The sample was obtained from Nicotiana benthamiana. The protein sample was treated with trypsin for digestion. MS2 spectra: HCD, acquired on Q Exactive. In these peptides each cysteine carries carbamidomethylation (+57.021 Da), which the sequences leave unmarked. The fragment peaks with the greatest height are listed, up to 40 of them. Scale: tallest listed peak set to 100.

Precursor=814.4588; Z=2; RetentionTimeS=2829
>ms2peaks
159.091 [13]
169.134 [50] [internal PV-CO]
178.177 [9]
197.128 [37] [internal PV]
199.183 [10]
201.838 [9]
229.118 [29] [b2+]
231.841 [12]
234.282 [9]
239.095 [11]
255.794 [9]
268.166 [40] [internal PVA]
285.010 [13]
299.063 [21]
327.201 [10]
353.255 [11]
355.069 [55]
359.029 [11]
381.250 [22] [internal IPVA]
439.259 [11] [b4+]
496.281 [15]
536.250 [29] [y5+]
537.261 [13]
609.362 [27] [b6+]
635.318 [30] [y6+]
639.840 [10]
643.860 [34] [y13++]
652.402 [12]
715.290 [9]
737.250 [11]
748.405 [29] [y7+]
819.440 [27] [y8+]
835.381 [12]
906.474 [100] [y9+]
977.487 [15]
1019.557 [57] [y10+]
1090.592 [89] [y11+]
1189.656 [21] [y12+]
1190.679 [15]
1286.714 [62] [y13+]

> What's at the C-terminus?
Lysine, i.e. K.

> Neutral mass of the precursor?
Multiplying (m/z − 1.00728) by 2 gives a neutral mass of 1626.903 Da.

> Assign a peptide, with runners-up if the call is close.
LDIPVALSALVSACAK (confidence 0.99)

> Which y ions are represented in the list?
y5, y6, y7, y8, y9, y10, y11, y12 and y13.

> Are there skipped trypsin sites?
None were missed.